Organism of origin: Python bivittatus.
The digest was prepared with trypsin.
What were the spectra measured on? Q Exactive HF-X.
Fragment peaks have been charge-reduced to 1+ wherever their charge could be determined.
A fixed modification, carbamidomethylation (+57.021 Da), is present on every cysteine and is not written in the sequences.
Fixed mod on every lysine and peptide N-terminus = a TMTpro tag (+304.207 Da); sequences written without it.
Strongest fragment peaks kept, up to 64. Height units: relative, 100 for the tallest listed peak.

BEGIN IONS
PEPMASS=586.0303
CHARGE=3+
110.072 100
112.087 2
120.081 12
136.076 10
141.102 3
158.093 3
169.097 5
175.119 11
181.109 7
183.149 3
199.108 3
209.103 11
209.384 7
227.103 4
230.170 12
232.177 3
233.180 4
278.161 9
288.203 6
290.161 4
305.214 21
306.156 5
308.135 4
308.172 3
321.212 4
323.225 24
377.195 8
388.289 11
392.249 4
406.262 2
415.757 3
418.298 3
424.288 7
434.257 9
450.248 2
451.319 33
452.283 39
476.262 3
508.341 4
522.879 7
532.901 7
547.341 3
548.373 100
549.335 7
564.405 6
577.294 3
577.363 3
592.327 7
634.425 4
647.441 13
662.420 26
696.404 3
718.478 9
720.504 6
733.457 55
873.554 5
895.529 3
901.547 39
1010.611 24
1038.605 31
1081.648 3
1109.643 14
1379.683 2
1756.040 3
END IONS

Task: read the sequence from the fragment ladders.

The neutral mass is 1755.069 Da for the 3+ precursor at m/z 586.0303.

y series | from C-terminus | start H2O + H+ (19.018):
y1 451.319: +432.301 = K(+304.21)
y2 548.373: +97.054 = P
y3 647.441: +99.068 = V
y4 718.478: +71.037 = A
Delta (MH+ - last y): 1037.60 = an unresolved gap

b series, read from the N-terminus, beginning at a proton (1.007):
b1 452.283: +451.276 = F with the terminal +304.21
b2 549.335: +97.052 = P
b3 662.420: +113.085 = L/I
b4 733.457: +71.037 = A
b6 901.547: +168.090 = possibly A + P (order not shown)
b7 1038.605: +137.058 = H
b8 1109.643: +71.038 = A
From the last b ion to the whole peptide (MH+, less water): 628.42 = an unresolved gap

The steps fix FPLA<gap 168.090>HAVPK, where a mass stands for residues that they leave open. Any L could be I.

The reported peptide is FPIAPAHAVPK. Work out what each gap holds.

- PA: calculated 168.090, observed 168.090
Total: 1755.069 Da calculated, 1755.069 Da from the precursor.

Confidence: 0.99
Interpreted peaks: 451.319 = y1, 548.373 = y2, 647.441 = y3, 718.478 = y4, 452.283 = b1, 549.335 = b2, 662.420 = b3, 733.457 = b4, 901.547 = b6, 1038.605 = b7, 1109.643 = b8, 424.288 = a1, 634.425 = a3, 873.554 = a6, 1010.611 = a7, 1081.648 = a8, 141.102 = AP-CO internal, 169.097 = AP internal, 181.109 = AH-CO internal, 209.103 = AH internal, 306.156 = PAH internal, 308.172 = HAV internal, 377.195 = APAH internal, 476.262 = PAHAV internal, 110.072 = immonium H, 120.081 = immonium F, 305.214 = cleaved tag